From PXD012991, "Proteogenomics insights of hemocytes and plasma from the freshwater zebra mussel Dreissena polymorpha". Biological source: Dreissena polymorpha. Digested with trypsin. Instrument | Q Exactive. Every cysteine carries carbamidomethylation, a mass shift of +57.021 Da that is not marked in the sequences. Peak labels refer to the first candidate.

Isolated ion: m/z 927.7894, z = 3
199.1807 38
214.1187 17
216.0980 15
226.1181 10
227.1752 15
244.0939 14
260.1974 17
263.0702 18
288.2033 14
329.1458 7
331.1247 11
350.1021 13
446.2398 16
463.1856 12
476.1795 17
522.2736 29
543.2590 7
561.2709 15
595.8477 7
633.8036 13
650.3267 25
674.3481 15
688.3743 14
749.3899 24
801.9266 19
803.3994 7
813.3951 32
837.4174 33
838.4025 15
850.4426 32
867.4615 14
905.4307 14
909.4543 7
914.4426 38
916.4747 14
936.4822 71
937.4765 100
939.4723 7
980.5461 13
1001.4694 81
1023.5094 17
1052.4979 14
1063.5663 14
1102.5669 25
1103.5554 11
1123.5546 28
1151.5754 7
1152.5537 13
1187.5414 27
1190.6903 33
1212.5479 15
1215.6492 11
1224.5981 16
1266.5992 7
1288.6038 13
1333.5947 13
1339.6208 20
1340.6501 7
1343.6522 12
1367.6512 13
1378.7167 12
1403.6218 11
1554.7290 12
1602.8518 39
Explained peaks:
y2 +IK 260.20
y7 867.46
y8 +L 980.55
y10 +PI 1190.69
y10 2+ 595.85
y14 1602.85
y14 2+ 801.93
b2 +NV 214.12
b3 +D 329.15
b4 +M(ox) 476.18
y7-NH3 850.44
Likeliest peptide: NVDM(ox)LSDM(ox)IQPADEPILNHLQDIK (prob. 90%)
PTMs: oxidation on M4 and oxidation on M8 | Chemical formula: C118H193N31O42S2 | Calculated monoisotopic mass: 2780.3361 Da | Intensity explained: 17% | Cleavages seen: 8 of 23 | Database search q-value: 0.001 | Protein's organism: Dreissena polymorpha